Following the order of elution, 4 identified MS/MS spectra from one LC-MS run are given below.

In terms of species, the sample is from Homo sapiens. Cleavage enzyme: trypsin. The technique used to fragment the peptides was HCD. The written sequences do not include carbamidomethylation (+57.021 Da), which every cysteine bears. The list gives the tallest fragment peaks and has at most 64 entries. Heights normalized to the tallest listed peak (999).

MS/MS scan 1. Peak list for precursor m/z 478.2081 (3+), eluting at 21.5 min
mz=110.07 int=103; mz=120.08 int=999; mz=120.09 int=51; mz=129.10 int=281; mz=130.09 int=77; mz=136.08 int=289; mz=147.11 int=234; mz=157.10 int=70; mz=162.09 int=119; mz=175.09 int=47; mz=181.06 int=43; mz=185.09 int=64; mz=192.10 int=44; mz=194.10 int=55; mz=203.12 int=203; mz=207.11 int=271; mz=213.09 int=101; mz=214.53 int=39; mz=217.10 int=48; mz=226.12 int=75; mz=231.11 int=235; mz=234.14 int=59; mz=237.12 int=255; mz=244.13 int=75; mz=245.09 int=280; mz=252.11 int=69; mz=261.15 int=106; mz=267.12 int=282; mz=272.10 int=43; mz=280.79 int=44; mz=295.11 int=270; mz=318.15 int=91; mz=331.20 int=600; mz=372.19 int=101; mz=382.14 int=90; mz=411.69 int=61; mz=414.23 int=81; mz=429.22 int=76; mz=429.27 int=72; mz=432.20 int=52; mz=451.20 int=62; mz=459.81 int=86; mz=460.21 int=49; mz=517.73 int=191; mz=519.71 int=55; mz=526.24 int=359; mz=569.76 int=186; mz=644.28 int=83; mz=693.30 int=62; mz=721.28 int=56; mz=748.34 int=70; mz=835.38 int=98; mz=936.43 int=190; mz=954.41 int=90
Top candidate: M[Oxidation]FSPDQENHPSK
Probability correct: 0.99
Chemical formula: C60H89N17O22S; Mass error: -4.5 ppm; Explained intensity: 59%; Protein's organism: Homo sapiens; Neutral mass: 1431.602 Da
Annotation: [(120.08, "F immonium"), (331.20, "y3"), (526.24, "y9²⁺"), (267.12, "a2"), (129.10, "y1-H2O"), (295.11, "b2"), (231.11, "b2-CH4SO"), (147.11, "y1"), (517.73, "y9-NH3²⁺"), (569.76, "y10²⁺"), (110.07, "H immonium"), (213.09, "int. PD"), (318.15, "b3-CH4SO"), (954.41, "y8"), (382.14, "b3"), (130.09, "y1-NH3"), (226.12, "y4-NH3²⁺"), (157.10, "y3-H2O²⁺"), (252.11, "int. NH"), (185.09, "int. SP"), (411.69, "y7-NH3²⁺"), (234.14, "y2")]

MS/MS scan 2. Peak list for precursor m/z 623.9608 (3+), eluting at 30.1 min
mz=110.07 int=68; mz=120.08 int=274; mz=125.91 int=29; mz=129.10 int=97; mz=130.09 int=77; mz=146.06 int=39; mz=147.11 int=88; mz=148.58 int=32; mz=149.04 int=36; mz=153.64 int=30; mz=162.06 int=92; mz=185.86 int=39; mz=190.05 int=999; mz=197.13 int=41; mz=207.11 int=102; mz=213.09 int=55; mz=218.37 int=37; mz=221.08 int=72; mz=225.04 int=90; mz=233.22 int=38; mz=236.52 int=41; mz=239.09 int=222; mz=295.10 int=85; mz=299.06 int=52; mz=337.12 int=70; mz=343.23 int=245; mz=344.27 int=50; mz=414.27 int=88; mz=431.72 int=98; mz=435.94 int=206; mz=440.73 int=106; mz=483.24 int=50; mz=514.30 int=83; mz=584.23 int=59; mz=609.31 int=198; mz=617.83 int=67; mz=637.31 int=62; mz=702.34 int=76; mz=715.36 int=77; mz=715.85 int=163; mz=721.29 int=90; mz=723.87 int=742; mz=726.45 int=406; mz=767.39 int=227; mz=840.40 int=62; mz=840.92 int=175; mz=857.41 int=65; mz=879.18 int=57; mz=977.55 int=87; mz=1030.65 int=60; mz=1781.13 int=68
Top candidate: [Acetyl]-M[Oxidation]FSPDQENHPSKAPVK
Probability correct: 0.99
Chemical formula: C81H124N22O27S; Mass error: -6.5 ppm; Explained intensity: 67%; Protein's organism: Homo sapiens; Neutral mass: 1868.861 Da
Annotation: [(190.05, "b1"), (723.87, "y13²⁺"), (726.45, "y7"), (120.08, "F immonium"), (343.23, "y3"), (767.39, "y14²⁺"), (609.31, "y11-NH3²⁺"), (840.92, "y15²⁺"), (129.10, "y1-H2O"), (162.06, "a1"), (721.29, "int. PDQENH"), (147.11, "y1"), (414.27, "y4"), (977.55, "y9"), (715.36, "y13-NH3²⁺"), (130.09, "y1-NH3"), (337.12, "b2"), (110.07, "H immonium"), (617.83, "y11²⁺"), (584.23, "int. PDQEN"), (213.09, "int. PD"), (197.13, "int. PV")]

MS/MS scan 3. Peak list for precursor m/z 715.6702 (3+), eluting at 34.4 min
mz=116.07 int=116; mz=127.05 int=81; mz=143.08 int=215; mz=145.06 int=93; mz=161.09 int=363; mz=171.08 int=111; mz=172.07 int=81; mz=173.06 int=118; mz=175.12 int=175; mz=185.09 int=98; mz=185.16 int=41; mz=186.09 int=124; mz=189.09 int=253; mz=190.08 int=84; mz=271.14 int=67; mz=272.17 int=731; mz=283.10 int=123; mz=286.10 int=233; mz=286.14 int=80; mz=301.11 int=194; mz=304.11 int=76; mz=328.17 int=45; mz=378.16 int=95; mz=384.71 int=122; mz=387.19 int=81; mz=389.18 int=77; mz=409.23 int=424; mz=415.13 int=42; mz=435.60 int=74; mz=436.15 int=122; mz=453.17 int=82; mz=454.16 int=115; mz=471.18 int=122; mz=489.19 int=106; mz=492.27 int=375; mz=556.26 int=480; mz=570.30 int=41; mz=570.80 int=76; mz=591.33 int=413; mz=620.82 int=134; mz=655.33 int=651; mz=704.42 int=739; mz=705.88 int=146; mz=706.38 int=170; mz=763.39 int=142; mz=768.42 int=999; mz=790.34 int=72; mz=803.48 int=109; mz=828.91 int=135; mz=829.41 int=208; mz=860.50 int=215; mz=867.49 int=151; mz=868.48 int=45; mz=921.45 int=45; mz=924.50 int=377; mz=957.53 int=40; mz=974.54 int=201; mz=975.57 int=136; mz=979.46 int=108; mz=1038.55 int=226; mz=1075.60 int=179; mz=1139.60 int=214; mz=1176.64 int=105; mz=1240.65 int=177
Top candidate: TSDGQMDGLTTNGVLVM[Oxidation]HPR
Probability correct: 0.99
Chemical formula: C87H145N27O32S2; Mass error: -4.8 ppm; Explained intensity: 85%; Protein's organism: Homo sapiens; Neutral mass: 2143.989 Da
Annotation: [(768.42, "y6"), (704.42, "y6-CH4SO"), (272.17, "y2"), (655.33, "y5"), (556.26, "y4"), (409.23, "y3"), (591.33, "y5-CH4SO"), (924.50, "y8"), (492.27, "y4-CH4SO"), (161.09, "a2"), (189.09, "b2"), (286.10, "b3-H2O"), (1038.55, "y9"), (860.50, "y8-CH4SO"), (1139.60, "y10"), (829.41, "y15²⁺+i"), (974.54, "y9-CH4SO"), (301.11, "int. DGQ"), (1075.60, "y10-CH4SO"), (1240.65, "y11"), (175.12, "y1"), (706.38, "y13²⁺+i"), (867.49, "y7"), (705.88, "y13²⁺"), (763.39, "y14²⁺"), (828.91, "y15²⁺"), (620.82, "y11²⁺"), (186.09, "int. GQ"), (471.18, "b5-H2O"), (384.71, "y6²⁺"), (173.06, "int. DG"), (171.08, "b2-H2O"), (803.48, "y7-CH4SO"), (489.19, "b5"), (1176.64, "y11-CH4SO"), (145.06, "int. DG-CO"), (387.19, "int. DGLT"), (172.07, "int. NG"), (286.14, "int. DGL"), (304.11, "b3"), (271.14, "int. NGV"), (328.17, "y5²⁺"), (921.45, "y17²⁺"), (570.30, "y10²⁺")]

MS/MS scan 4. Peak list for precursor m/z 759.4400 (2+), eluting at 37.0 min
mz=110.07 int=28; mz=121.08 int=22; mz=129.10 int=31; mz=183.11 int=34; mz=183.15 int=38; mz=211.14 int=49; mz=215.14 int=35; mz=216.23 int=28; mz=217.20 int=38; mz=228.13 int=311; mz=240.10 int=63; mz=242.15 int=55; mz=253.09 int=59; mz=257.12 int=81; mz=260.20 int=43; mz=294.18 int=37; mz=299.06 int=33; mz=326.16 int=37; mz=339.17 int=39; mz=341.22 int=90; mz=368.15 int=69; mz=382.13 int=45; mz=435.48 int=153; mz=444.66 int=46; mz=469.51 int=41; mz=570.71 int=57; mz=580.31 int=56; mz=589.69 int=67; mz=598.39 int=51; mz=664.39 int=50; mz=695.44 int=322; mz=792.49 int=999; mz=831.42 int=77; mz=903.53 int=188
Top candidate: INLQQQPPPLQIK at M+1
Probability correct: 0.85
Lower-ranked matches: none of these, probability 0.15
Chemical formula: C69H117N19O19; Explained intensity: 69%; Protein's organism: Homo sapiens; Neutral mass: 1516.865 Da (M+1 peak)
Annotation: [(792.49, "y7"), (695.44, "y6"), (228.13, "b2"), (903.53, "y8-NH3"), (341.22, "b3"), (257.12, "int. QQ"), (580.31, "b5-NH3"), (242.15, "int. LQ"), (598.39, "y5"), (211.14, "int. PL"), (260.20, "y2"), (183.15, "int. PL-CO"), (129.10, "y1-H2O")]